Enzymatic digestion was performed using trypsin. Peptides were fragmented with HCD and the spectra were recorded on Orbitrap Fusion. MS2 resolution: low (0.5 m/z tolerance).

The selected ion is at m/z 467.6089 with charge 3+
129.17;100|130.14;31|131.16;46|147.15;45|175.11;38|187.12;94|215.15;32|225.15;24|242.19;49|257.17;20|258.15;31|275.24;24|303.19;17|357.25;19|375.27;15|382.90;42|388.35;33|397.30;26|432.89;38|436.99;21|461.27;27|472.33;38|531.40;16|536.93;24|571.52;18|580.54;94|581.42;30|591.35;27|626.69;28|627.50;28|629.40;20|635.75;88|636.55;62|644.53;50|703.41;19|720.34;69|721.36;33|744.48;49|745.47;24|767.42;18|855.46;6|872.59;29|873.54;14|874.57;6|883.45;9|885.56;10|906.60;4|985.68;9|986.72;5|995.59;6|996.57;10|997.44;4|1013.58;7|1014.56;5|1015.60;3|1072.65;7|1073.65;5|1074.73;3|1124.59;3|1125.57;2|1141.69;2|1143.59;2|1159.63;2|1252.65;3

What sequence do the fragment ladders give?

Given a precursor m/z of 467.6089 and a charge of 3+, the neutral mass equals 1399.805 Da.

In the y series, reading runs from the C-terminus and begins at water plus a proton (19.018):
y1 147.15: +128.13 = K/Q
y2 275.24: +128.09 = K/Q
y3 388.35: +113.11 = L/I
y5 629.40: +241.05 = tentatively K/Q + L/I, order unknown
y6 744.48: +115.08 = D
y7 872.59: +128.11 = K/Q
y8 985.68: +113.09 = L/I
y9 1072.65: +86.97 = S
y10 1159.63: +86.98 = S
Gap between the last y ion and the whole peptide (MH+): 241.18 = tentatively K/Q + L/I, order unknown

b ladder, read from the N-terminal end, beginning with a proton (1.007):
b2 242.19: +241.18 = tentatively K/Q + L/I, order unknown
b ion 885.56: +643.37 = a gap (residues unknown)
b ion 1013.58: +128.02 = K/Q
From the last b ion up to MH+ less water: 369.22 = a gap (residues unknown)

Across the two ladders, b 885.56 to the complement of y 629.40: 113.14 = L/I

These steps get as far as <241.18>SSL(K/Q)DL(K/Q)L(K/Q)(K/Q), leaving the gaps open. Any L could be I.

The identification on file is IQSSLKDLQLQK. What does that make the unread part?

241.18 Da is IQ, whose residues add up to 241.143.
The peptide's calculated mass is 1399.803 Da.

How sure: 0.99
Ions assigned: y1 = 147.15, y2 = 275.24, y3 = 388.35, y5 = 629.40, y6 = 744.48, y7 = 872.59, y7^2+ = 436.99, y8 = 985.68, y9 = 1072.65, y9^2+ = 536.93, y10 = 1159.63, y10^2+ = 580.54, y11^2+ = 644.53, b2 = 242.19, b8 = 885.56, b9 = 1013.58, y1-H2O = 129.17, y2-H2O = 257.17, y7-NH3 = 855.46, y10-H2O = 1141.69, y10-H2O^2+ = 571.52, b2-NH3 = 225.15, b9-H2O = 995.59, b9-NH3 = 996.57, y6 13C = 745.47, y7 13C = 873.54, y8 13C = 986.72, b9-NH3 13C = 997.44, b9 13C = 1014.56, y9 13C = 1073.65